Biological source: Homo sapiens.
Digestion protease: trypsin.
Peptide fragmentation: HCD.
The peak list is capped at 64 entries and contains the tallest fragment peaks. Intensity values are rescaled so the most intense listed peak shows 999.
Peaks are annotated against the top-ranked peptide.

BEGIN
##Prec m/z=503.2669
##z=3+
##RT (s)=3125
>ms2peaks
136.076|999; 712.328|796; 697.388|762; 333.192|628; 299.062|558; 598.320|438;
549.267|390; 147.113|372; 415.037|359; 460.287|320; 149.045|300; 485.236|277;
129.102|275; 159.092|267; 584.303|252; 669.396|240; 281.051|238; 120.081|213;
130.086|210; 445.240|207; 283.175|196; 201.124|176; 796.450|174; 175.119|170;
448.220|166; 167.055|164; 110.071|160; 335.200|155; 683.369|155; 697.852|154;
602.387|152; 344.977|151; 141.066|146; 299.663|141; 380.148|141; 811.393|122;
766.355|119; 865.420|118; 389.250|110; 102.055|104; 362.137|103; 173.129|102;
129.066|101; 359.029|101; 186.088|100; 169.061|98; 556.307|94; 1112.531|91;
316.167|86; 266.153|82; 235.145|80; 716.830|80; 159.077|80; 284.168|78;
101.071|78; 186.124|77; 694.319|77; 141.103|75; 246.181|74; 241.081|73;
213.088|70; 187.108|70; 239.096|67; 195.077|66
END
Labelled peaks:
129.102: y1-H2O+
130.086: y1-NH3+
136.076: Y immonium
147.113: y1+
159.092: W immonium
283.175: int PK[Carbamidomethyl]
299.663: b5++
316.167: y2-NH3+
333.192: y2+
362.137: int YTD-H2O
380.148: int YTD
448.220: y3+
485.236: int PK[Carbamidomethyl]SD
549.267: y4+
584.303: int PK[Carbamidomethyl]SDV
598.320: b5+
669.396: a6+
683.369: int PK[Carbamidomethyl]SDVV
694.319: y5-H2O+
697.388: b6+
697.852: y11++
712.328: y5+
796.450: b7+
811.393: y6+
1112.531: y9+
Proposed sequence: IPK[Carbamidomethyl]SDVVYTDWK - 70%
Neutral mass: 1506.779 Da